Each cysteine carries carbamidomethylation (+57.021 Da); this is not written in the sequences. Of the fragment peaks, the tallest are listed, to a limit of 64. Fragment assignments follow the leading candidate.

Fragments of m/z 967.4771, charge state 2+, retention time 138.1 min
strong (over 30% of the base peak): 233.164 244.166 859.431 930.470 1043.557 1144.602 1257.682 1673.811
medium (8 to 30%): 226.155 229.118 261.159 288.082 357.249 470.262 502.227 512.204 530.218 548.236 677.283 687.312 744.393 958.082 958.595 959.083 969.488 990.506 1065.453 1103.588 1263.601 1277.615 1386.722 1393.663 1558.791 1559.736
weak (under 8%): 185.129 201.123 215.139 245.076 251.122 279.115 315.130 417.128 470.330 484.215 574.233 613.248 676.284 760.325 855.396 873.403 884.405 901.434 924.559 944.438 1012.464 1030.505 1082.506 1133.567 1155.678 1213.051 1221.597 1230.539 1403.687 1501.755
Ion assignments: 244.166 y2 +PK, 357.249 y3 +L, 470.330 y4 +L, 859.431 y7 +DCN, 930.470 y8 +A, 1043.557 y9 +L, 1144.602 y10 +T, 1257.682 y11 +L, 1386.722 y12 +E, 1501.755 y13 +N[+0.9840], 1558.791 y14 +G, 1673.811 y15 +D, 261.159 b2 +FL, 548.236 b5 +DGN[+0.9840], 677.283 b6 +E, 226.155 y2-H2O, 530.218 b5-H2O, 873.403 b8-H2O, 233.164 a2, 185.129 internal-LA, 201.123 internal-LD-CO, 215.139 internal-LT, 229.118 internal-LD, 245.076 internal-N[+0.9840]E, 288.082 internal-DGN[+0.9840]
Proposed peptide: FLDGN[+0.9840]ELTLADCNLLPK
Confidence: 50%
Runners-up: FLDGDELTLADCNLLPK, 50%
Another sequence also explains some of the peaks.
Neutral mass: 1932.940 Da

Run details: The sample analysed here came from Homo sapiens. Sample conditions: run type: fraction series; material: cell lysate tryptic digest; method: 2D SCX-RP UHPLC-MS/MS, long gradients; fraction: SCX 10 mM salt step. Cleaved with trypsin. Fragmentation type: HCD.